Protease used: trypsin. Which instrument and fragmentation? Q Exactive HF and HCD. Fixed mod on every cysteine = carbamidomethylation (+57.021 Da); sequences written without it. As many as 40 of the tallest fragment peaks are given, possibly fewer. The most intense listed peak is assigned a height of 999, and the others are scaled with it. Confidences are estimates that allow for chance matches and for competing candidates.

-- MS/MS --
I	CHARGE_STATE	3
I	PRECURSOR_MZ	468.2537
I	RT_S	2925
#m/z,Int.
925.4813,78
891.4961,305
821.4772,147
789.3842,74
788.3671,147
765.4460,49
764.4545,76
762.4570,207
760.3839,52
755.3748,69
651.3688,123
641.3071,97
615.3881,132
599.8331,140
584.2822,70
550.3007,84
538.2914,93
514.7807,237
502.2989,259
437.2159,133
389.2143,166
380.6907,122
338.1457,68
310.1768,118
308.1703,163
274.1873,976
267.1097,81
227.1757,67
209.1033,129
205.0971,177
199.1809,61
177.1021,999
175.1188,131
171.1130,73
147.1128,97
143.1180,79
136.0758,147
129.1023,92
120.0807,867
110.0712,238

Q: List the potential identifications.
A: GFVAHEFILDVR, probability 0.99

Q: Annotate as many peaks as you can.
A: y1+ +R (175.12); y2+ +V (274.19); y3+ +D (389.21); y4+ +L (502.30); y5+ +I (615.39); y6+ +F (762.46); y7+ +E (891.50); y8++ +H (514.78); y9++ +A (550.30); y10++ +V (599.83); b2+ +GF (205.10); b6+ (641.31); b7+ +F (788.37); a2+ (177.10); a7+ (760.38); internal VA-CO (143.12); internal VA (171.11); internal IL-CO (199.18); internal AH (209.10); internal IL (227.18); internal HE (267.11); internal VAH (308.17); internal AHE (338.15); internal VAHE (437.22); imm. H (110.07); imm. F (120.08)

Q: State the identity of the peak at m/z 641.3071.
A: The peak at m/z 641.3071 is b6+: the first 6 residues (GFVAHE), charge 1+.

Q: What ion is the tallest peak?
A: m/z 177.1021 is assigned as a2+, that is, the first 2 residues (GF), charge 1+, minus CO.